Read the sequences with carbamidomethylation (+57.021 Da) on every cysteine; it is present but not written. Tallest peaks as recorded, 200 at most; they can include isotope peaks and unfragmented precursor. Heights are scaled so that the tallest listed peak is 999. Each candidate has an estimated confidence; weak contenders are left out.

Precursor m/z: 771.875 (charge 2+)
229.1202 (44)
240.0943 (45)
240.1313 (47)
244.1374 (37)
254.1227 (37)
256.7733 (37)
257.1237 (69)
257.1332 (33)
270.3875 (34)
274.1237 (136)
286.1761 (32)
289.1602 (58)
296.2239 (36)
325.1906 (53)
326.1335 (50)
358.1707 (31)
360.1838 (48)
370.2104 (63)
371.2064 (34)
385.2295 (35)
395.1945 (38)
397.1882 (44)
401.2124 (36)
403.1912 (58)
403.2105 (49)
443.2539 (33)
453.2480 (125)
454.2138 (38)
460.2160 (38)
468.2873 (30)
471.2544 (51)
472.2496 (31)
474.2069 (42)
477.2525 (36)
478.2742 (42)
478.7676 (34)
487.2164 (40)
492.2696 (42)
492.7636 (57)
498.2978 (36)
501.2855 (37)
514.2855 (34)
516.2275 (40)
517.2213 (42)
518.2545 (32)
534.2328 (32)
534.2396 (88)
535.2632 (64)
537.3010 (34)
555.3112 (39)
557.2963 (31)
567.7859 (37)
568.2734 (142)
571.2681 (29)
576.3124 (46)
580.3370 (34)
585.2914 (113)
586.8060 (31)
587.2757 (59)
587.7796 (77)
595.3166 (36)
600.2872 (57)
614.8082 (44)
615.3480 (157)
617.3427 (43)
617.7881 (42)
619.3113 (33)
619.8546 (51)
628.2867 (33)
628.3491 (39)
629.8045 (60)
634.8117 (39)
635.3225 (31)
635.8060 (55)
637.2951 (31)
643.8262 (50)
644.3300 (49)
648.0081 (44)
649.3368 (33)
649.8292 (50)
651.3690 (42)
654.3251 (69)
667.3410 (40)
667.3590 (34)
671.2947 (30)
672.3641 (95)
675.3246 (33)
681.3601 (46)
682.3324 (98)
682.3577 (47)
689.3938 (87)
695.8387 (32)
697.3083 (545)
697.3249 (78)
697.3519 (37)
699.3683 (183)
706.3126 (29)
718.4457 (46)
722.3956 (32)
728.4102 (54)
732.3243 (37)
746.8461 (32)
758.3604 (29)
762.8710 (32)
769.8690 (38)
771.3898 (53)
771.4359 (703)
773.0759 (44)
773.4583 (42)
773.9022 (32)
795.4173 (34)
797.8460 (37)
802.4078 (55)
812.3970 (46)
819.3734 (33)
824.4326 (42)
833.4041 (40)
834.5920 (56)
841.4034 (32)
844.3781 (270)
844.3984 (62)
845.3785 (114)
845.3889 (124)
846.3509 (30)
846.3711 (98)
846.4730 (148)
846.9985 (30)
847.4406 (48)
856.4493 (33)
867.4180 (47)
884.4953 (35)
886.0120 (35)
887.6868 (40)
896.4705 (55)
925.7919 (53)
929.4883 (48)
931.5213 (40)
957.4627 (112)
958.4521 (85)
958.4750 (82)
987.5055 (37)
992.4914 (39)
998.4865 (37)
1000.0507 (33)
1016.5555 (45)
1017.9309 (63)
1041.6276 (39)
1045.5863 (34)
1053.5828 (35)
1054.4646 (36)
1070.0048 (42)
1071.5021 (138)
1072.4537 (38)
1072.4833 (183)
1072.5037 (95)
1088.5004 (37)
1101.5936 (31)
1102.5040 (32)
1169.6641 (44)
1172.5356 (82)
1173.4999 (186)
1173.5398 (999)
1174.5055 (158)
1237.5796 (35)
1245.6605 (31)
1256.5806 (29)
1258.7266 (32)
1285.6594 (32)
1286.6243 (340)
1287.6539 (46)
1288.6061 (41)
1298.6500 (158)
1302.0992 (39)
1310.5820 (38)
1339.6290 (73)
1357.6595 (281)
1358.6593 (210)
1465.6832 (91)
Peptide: NAAITN(deam)LFYMNNR
Match probability: 0.95
Formula: C67H103N19O21S
Calculated mass: 1541.7297 Da
Bond coverage: 10 of 12
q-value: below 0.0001
Precursor neutral mass: 1541.735 Da
Residues whose order the peaks leave open: N1-A2, N12-R13
What each peak is: 229.1202 internal N(deam)L, 240.0943 b3-NH3, 257.1237 b3, 286.1761 internal AIT, 289.1602 y2, 370.2104 b4, 403.2105 y3, 443.2539 internal ITN(deam)L, 453.2480 b5-H2O, 471.2544 b5, 517.2213 y4-NH3, 534.2396 y4, 568.2734 b6-H2O, 587.2757 y9++, 587.7796 y9++ iso1, 634.8117 y10-H2O++, 643.8262 y10++, 644.3300 y10++ iso1, 681.3601 b7-H2O, 682.3324 b7-NH3, 697.3083 y5, 699.3683 b7, 762.8710 precursor-H2O++, 844.3781 y6, 845.3785 y6 iso1, 845.3889 y6 iso1, 957.4627 y7, 992.4914 b9-NH3, 1072.4833 y8, 1173.5398 y9, 1237.5796 b11-NH3, 1286.6243 y10, 1339.6290 y11-H2O, 1357.6595 y11, 1358.6593 y11 iso1

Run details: Derived from Chryseobacterium nematophagum. Experimental condition: material: culture supernatant (secreted proteins); genotype: wild type; time: overnight culture; extract: TCA precipitation. The proteins had been digested by trypsin. Measurements were performed with timsTOF HT as the instrument.